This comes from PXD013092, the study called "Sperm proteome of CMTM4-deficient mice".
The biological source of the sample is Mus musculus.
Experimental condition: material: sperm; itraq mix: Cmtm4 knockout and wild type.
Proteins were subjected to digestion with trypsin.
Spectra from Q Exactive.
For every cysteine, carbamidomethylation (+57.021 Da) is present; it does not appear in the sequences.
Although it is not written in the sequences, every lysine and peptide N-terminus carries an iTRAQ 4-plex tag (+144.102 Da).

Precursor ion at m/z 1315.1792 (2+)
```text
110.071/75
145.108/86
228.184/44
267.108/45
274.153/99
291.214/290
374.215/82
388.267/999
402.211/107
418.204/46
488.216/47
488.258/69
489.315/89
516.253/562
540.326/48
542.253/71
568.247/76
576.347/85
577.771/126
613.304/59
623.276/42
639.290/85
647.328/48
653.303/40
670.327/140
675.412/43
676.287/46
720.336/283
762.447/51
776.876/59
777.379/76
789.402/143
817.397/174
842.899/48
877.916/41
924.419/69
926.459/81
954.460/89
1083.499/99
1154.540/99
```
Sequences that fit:
* EGANPGFHEAIGDIMALSVSTPK	secure
Molecular formula: C110[13C]6H185N29[15N]2O36S | Calculated monoisotopic mass: 2628.3461 Da | Error: -0.9 ppm | Protein match: Angiotensin-converting enzyme (Ace, P09470) | Position in protein: 1013-1035 | Precursor neutral mass: 2628.344 Da
Interpreted peaks: 291.214 (y1) | 388.267 (y2) | 489.315 (y3) | 576.347 (y4) | 675.412 (y5) | 762.447 (y6) | 274.153 (b1) | 402.211 (b3) | 516.253 (b4) | 613.304 (b5) | 670.327 (b6) | 817.397 (b7) | 954.460 (b8) | 1083.499 (b9) | 1154.540 (b10) | 720.336 (b13++) | 776.876 (b14++) | 877.916 (b16++) | 653.303 (b6-NH3) | 374.215 (a3) | 488.258 (a4) | 789.402 (a7) | 926.459 (a8) | 267.108 (internal HE) | 568.247 (internal PGFHE) | 639.290 (internal PGFHEA) | 110.071 (Imm-H) | 145.108 (cleaved tag) | 777.379 (b14++ iso1)